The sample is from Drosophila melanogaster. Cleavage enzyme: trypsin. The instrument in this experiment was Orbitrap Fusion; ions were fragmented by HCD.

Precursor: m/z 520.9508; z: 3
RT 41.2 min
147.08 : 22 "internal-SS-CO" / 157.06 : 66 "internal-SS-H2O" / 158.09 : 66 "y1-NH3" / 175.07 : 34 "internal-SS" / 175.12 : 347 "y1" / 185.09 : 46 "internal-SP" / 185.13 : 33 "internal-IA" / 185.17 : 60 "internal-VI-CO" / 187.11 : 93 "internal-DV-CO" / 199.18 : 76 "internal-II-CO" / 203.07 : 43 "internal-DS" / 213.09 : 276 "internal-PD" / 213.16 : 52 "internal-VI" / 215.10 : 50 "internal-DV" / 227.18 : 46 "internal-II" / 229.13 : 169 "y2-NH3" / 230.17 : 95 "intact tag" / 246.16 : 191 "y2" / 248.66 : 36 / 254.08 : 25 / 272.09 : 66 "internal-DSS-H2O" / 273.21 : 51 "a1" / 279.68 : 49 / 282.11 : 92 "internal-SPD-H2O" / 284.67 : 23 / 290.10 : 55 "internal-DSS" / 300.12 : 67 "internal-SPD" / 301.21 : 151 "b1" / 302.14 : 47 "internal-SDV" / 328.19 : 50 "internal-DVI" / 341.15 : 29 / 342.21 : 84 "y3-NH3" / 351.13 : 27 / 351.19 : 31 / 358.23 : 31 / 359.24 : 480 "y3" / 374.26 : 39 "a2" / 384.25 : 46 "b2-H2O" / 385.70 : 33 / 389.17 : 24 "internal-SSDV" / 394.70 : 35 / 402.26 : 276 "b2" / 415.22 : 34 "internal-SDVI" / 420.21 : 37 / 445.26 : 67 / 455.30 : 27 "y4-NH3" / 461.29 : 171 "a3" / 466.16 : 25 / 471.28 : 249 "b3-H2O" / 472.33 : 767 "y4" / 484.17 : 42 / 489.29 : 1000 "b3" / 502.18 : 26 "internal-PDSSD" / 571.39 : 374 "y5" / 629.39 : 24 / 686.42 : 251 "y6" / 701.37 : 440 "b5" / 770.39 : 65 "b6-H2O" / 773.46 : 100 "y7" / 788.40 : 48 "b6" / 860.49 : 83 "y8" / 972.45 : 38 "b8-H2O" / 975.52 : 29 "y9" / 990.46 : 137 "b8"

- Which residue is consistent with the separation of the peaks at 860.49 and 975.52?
  The difference is 115.03, which corresponds to aspartate (D), residue mass 115.03.

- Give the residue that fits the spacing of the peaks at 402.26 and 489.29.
  Here the gap is 87.03, a match for serine (S) with its residue mass of 87.03.

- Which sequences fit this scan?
  [TMT6plex]-ATSPDSSDVIIAR
Chance of being right: 0.99

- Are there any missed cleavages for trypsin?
  The peptide contains none.

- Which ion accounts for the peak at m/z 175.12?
  m/z 175.12 is labelled y1, which refers to the last residue (R), charge 1+.

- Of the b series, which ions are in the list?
  b1, b2, b3, b5, b6 and b8.